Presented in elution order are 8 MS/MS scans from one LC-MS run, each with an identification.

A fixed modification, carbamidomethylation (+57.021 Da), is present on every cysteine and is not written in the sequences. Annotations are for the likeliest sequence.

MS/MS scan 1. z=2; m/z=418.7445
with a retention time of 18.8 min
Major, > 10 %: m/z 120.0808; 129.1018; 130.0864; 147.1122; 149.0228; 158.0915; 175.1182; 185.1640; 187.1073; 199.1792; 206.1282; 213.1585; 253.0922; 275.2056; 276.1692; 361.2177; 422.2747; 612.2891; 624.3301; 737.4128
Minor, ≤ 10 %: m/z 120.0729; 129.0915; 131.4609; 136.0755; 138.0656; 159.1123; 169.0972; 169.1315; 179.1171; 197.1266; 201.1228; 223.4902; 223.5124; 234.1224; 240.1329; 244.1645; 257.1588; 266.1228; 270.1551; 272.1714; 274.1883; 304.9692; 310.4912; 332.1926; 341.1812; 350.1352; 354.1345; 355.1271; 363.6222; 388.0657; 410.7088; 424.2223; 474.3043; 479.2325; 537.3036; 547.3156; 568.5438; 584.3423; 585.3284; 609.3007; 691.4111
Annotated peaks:
147.11,y1
275.21,y2
422.27,y3
537.30,y4
624.33,y5
737.41,y6
213.16,b2
129.10,y1-H2O
130.09,y1-NH3
185.16,a2
350.14,int SDF
120.08,imm(F)
ID: VISDFKK (confidence 99%)
Intensity explained: 50%
Protein's organism: Mus musculus
Order taken from the database: none

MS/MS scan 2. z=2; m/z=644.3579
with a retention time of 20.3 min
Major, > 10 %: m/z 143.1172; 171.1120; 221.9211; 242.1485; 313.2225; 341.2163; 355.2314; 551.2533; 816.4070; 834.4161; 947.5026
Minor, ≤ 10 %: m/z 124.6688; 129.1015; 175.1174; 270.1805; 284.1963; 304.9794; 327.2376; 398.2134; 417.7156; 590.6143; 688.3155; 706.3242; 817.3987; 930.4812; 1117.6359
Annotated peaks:
398.21,y3
834.42,y7
417.72,y7²⁺
947.50,y8
171.11,b2
242.15,b3
341.22,b4
129.10,y1-H2O
816.41,y7-H2O
817.40,y7-NH3
930.48,y8-NH3
143.12,a2
313.22,a4
270.18,int VAV
284.20,int AVL
551.25,int PTTHN
688.32,int PTTHNH
ID: AVAVLPTTHNHK (confidence 90%)
Intensity explained: 88%
Protein's organism: Mus musculus
Order taken from the database: A1-V2, P6-H9, N10-K12

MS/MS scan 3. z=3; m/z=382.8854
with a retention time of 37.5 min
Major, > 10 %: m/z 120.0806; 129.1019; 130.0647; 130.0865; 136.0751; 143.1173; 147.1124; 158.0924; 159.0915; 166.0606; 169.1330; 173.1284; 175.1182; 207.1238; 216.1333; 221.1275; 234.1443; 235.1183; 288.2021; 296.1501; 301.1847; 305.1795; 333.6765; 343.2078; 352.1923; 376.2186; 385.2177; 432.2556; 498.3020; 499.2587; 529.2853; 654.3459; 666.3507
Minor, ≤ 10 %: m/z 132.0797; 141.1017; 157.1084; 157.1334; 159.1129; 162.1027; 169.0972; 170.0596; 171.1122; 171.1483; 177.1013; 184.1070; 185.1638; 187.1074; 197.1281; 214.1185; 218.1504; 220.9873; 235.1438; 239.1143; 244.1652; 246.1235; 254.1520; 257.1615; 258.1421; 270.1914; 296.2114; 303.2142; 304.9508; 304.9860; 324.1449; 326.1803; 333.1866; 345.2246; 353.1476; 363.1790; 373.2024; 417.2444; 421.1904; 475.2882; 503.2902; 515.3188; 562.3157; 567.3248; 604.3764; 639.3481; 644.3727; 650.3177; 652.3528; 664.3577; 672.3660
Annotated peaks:
147.11,y1
234.14,y2
305.18,y3
376.22,y4
475.29,y5
562.32,y6
270.19,b2
385.22,b3
498.30,b4
672.37,b6
129.10,y1-H2O
130.09,y1-NH3
216.13,y2-H2O
184.11,b3-H2O²⁺
567.32,b5-H2O
644.37,a6
258.14,int SVA
ID: RLDLSSVAASK (confidence 99%)
Intensity explained: 28%
Protein's organism: Mus musculus
Order taken from the database: R1-L2

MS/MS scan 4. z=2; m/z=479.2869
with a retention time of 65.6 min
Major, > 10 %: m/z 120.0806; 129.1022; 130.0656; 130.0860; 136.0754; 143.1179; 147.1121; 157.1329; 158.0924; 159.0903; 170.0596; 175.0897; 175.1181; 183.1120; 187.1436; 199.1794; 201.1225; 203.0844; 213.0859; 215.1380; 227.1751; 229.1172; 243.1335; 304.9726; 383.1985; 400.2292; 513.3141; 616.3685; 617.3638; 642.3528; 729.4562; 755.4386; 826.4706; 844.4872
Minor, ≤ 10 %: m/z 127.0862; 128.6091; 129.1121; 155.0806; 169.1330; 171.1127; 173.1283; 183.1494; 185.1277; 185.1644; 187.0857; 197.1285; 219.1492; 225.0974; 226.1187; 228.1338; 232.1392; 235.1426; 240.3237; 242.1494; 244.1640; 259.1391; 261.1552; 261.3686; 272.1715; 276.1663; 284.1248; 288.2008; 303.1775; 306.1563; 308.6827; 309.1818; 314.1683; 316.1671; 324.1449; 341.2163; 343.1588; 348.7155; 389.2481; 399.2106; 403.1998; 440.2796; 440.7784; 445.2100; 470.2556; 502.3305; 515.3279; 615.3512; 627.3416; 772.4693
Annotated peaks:
175.12,y1
276.17,y2
389.25,y3
502.33,y4
616.37,y5
729.46,y6
844.49,y7
229.12,b2
158.09,y1-NH3
259.14,y2-NH3
826.47,y7-H2O
201.12,a2
341.22,int LNL
343.16,int DLN
129.11,imm(R)
ID: IDLNLLTR (confidence 99%)
Intensity explained: 25%
Protein's organism: Mus musculus
Order taken from the database: none

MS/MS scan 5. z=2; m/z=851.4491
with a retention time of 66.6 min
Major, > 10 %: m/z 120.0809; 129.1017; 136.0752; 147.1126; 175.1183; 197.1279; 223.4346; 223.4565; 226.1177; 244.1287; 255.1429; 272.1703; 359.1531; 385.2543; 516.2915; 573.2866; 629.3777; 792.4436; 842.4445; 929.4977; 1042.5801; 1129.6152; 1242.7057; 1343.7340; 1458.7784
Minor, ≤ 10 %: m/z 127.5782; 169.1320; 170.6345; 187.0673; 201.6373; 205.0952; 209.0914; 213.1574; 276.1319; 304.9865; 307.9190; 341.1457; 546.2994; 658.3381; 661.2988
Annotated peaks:
175.12,y1
272.17,y2
385.25,y3
516.29,y4
629.38,y5
792.44,y6
929.50,y7
1042.58,y8
1129.62,y9
1242.71,y10
1343.73,y11
1458.78,y12
244.13,b2
359.15,b3
573.29,b5
255.14,y2-NH3
226.12,b2-H2O
341.15,b3-H2O
842.44,parent-H2O²⁺
136.08,imm(Y)
ID: DKDTLSIHYLMLPR (confidence 99%)
Intensity explained: 70%
Protein's organism: Mus musculus
Order taken from the database: D1-K2

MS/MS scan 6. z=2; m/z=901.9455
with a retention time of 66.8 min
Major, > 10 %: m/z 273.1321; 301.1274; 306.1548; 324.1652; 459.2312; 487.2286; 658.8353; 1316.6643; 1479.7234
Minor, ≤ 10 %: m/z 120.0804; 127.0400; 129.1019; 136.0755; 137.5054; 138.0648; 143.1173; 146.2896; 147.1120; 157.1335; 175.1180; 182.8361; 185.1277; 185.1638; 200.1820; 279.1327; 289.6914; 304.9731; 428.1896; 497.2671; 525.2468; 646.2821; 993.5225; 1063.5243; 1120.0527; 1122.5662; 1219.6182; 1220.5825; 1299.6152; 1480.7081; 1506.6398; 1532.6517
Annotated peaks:
175.12,y1
993.52,y9
497.27,y9²⁺
1122.57,y10
1219.62,y11
1316.66,y12
658.84,y12²⁺
1479.72,y13
324.17,b3
487.23,b4
306.15,b3-H2O
459.23,a4
273.13,int HY-CO
301.13,int HY
136.08,imm(Y)
ID: SVHYPPETASIMLMAR (confidence 90%)
Intensity explained: 83%
Protein's organism: Mus musculus
Order taken from the database: S1-H3, T8-A15

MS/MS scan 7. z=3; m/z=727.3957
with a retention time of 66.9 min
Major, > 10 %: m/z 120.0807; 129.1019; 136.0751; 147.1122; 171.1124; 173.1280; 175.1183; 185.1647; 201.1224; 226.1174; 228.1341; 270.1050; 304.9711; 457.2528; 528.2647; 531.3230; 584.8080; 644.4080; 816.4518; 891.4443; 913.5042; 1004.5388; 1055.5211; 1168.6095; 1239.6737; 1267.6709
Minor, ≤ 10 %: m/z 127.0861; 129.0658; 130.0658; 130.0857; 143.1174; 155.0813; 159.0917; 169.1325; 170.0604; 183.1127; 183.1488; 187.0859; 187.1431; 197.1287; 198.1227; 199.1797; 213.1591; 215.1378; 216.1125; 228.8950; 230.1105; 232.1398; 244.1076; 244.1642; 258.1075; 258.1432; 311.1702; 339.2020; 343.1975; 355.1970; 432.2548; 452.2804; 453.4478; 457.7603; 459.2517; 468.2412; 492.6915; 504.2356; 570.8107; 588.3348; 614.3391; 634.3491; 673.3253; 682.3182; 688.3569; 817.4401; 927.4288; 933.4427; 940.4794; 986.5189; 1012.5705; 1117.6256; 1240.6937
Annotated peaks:
175.12,y1
232.14,y2
432.25,y4
531.32,y5
644.41,y6
816.45,y8
913.50,y9
457.25,y9²⁺
1012.57,y10
1240.69,y12
1055.52,b9
528.26,b9²⁺
1168.61,b10
584.81,b10²⁺
1267.67,b11
634.35,b11²⁺
1239.67,a11
127.09,int PG-CO
143.12,int VA-CO
155.08,int PG
169.13,int PV-CO
171.11,int VA
173.13,int SI-CO
183.11,int SI-H2O
185.16,int IV-CO
197.13,int PV
201.12,int SI
213.16,int IV
258.14,int VAS
270.11,int PGD
355.20,int PVAS
159.09,imm(W)
ID: KWRPVASDDIVPGDIVSIGR (confidence 99%)
Intensity explained: 62%
Protein's organism: Mus musculus
Order taken from the database: K1-D8, G13-D14, S17-I18

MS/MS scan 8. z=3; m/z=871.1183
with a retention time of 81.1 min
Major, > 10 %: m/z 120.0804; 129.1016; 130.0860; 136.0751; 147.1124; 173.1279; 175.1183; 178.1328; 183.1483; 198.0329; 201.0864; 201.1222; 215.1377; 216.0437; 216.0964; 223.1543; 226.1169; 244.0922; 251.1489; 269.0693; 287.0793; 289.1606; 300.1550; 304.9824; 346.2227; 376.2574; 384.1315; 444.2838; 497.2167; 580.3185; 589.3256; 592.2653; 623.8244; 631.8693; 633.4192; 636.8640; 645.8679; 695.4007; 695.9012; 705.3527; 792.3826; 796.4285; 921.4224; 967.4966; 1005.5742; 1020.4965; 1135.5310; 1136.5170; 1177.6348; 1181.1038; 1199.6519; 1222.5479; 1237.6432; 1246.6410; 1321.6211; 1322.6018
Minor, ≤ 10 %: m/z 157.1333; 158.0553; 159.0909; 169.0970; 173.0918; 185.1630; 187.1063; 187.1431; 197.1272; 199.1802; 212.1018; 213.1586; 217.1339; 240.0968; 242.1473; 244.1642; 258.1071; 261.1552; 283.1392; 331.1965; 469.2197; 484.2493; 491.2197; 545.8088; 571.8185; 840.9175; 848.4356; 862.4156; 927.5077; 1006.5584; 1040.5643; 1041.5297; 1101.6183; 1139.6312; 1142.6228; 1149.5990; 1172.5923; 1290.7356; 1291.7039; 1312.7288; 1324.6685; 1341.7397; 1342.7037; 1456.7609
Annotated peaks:
175.12,y1
289.16,y2
491.22,y4
592.27,y5
705.35,y6
792.38,y7
921.42,y8
1020.50,y9
1135.53,y10
1222.55,y11
1321.62,y12
1181.10,y21²⁺
1237.64,y22²⁺
251.15,b2
633.42,b5
545.81,b9²⁺
1177.63,b10
589.33,b10²⁺
1290.74,b11
645.87,b11²⁺
695.40,b12²⁺
796.43,b14²⁺
1172.59,y21-NH3²⁺
346.22,b3-H2O
580.32,b10-H2O²⁺
636.86,b11-H2O²⁺
223.15,a2
169.10,int VS-H2O
173.13,int SL-CO
185.16,int LV-CO
187.11,int VS
187.14,int IT-CO
197.13,int IT-H2O
201.12,int SL
213.16,int LV
215.14,int IT
216.10,int QS
695.90,b12²⁺ 13C
ID: HILLRPTMQSLVSDVESITSDNR (confidence 99%)
Intensity explained: 54%
Order taken from the database: L3-R5, P6-Q9, S20-D21

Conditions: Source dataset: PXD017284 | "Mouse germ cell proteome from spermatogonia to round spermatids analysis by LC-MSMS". The sample was taken from Mus musculus. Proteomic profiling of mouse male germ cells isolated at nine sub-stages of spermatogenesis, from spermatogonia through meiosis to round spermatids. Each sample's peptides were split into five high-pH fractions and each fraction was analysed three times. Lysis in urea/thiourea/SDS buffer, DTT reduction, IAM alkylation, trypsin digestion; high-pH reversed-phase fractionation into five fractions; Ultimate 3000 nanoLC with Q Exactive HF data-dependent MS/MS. The sample: material: male germ cells; fraction: fraction 4. Peptides were generated by digestion with trypsin. Measured on Q Exactive HF (HCD).